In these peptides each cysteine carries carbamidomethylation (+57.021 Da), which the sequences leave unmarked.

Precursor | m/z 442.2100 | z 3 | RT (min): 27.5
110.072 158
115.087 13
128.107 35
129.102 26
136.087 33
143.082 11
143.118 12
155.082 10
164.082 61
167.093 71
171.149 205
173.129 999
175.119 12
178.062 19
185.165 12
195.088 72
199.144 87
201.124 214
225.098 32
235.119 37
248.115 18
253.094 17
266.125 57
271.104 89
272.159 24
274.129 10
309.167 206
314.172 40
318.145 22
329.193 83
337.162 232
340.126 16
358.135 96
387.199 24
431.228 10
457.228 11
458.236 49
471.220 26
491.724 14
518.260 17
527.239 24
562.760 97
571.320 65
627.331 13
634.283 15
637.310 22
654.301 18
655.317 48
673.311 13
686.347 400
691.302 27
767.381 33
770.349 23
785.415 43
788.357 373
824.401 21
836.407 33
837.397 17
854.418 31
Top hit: SLAAGHPGYISHD, probability 90%
Modified residues: none
Elemental formula: C58H85N17O19
Calculated monoisotopic mass: 1323.6208 Da
Precursor mass error: -9.5 ppm
Share of listed intensity explained: 65%
Bond coverage: 9 of 12
Protein match: Folliculin (FLCN, Q8NFG4)
Neutral mass: 1323.608 Da
Labelled peaks: 110.072 (Imm-H) | 115.087 (internal AA-28) | 143.082 (internal AA) | 155.082 (internal PG) | 167.093 (internal GH-28) | 173.129 (a2) | 195.088 (internal GH) | 201.124 (b2) | 225.098 (internal SH) | 235.119 (internal HP) | 253.094 (y2-18) | 266.125 (internal AGH) | 271.104 (y2) | 272.159 (b3) | 318.145 (internal PGY) | 337.162 (internal AAGH) | 340.126 (y3-18) | 358.135 (y3) | 431.228 (internal PGYI) | 471.220 (y4) | 491.724 (y9^2) | 518.260 (internal PGYIS) | 527.239 (y10^2) | 562.760 (y11^2) | 634.283 (y5) | 655.317 (internal PGYISH) | 691.302 (y6) | 770.349 (y7-18) | 788.357 (y7) | 836.407 (b9-18) | 854.418 (b9)

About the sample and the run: The analysed material came from Homo sapiens. Acquired with HCD fragmentation.